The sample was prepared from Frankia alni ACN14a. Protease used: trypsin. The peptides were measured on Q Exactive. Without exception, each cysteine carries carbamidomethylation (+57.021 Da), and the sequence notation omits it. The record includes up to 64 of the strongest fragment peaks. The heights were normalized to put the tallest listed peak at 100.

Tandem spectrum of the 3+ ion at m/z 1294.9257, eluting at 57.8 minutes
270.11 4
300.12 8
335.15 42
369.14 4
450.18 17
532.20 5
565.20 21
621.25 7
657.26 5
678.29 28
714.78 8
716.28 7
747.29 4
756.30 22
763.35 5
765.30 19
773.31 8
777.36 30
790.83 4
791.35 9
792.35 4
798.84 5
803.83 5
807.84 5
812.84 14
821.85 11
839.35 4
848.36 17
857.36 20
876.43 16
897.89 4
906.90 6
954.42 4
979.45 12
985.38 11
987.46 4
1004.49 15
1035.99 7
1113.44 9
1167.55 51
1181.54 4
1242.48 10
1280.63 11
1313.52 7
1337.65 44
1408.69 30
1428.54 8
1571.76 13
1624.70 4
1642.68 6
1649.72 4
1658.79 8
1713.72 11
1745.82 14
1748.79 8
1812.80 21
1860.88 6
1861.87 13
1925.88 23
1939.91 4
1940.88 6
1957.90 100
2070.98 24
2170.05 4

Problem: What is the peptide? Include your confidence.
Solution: TSGHM[+15.9949]WGPDGAEADTLAVLPDSSYAGIYQVVIDDCR (99%)

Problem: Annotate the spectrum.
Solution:
y2 335.15
y3 450.18
y4 565.20
y5 678.29
y6 777.36
y7 876.43
y8 1004.49
y9 1167.55
y10 1280.63
y11 1337.65
y12 1408.69
y13 1571.76
y14 1658.79
y15 1745.82
y17 1957.90
y17^2 979.45
y18 2070.98
y18^2 1035.99
y19 2170.05
b6 716.28
b9 985.38
b11 1113.44
b12 1242.48
b13 1313.52
b13^2 657.26
b14 1428.54
b14^2 714.78
b15^2 765.30
b16 1642.68
b16^2 821.85
b17 1713.72
b17^2 857.36
b18 1812.80
b18^2 906.90
b19 1925.88
y8-NH3 987.46
y17-NH3 1940.88
b15-H2O^2 756.30
b16-H2O^2 812.84
b17-CH4SO 1649.72
b17-H2O^2 848.36
b18-CH4SO 1748.79
b18-H2O^2 897.89
b19-CH4SO 1861.87
internal GPD 270.11
internal PDS 300.12
internal PDSSYA 621.25

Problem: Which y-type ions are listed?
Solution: y2, y3, y4, y5, y6, y7, y8, y9, y10, y11, y12, y13, y14, y15, y17, y18 and y19.

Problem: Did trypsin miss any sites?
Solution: It has none.

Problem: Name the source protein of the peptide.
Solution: Isocitrate dehydrogenase [NADP] (icd, Q0RKL6), residues 357 to 392.

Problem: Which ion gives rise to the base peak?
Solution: mz=1957.90; ion=y17; description=the last 17 residues (PDSSYAGIYQVVIDDCR), charge 1+